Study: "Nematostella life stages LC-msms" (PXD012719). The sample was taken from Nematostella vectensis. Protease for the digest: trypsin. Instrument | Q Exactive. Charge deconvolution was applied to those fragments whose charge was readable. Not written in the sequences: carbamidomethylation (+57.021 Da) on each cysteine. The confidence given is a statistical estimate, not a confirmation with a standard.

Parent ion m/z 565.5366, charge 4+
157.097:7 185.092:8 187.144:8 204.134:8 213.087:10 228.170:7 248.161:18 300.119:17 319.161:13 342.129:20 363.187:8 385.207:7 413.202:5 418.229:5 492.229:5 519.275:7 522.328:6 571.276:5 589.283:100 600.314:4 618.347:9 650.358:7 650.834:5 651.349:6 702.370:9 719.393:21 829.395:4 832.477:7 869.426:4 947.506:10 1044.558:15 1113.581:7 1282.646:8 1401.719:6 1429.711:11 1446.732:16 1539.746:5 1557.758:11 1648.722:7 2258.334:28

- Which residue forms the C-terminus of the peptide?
  K, lysine.

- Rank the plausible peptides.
  VKIDDEEKIETEQLPEDTK (firm)

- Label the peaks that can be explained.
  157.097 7 n/a
185.092 8 n/a
187.144 8 n/a
204.134 8 n/a
213.087 10 n/a
228.170 7 b2+
248.161 18 y2+
300.119 17 n/a
319.161 13 n/a
342.129 20 internal-PED
363.187 8 y3+
385.207 7 n/a
413.202 5 n/a
418.229 5 n/a
492.229 5 y4+
519.275 7 n/a
522.328 6 n/a
571.276 5 y5-H2O+
589.283 100 y5+
600.314 4 b10++
618.347 9 n/a
650.358 7 n/a
650.834 5 b11++
651.349 6 n/a
702.370 9 y6+
719.393 21 n/a
829.395 4 b7+
832.477 7 n/a
869.426 4 n/a
947.506 10 n/a
1044.558 15 n/a
1113.581 7 n/a
1282.646 8 b11-H2O+
1401.719 6 a12+
1429.711 11 b12+
1446.732 16 n/a
1539.746 5 b13-H2O+
1557.758 11 b13+
1648.722 7 n/a
2258.334 28 n/a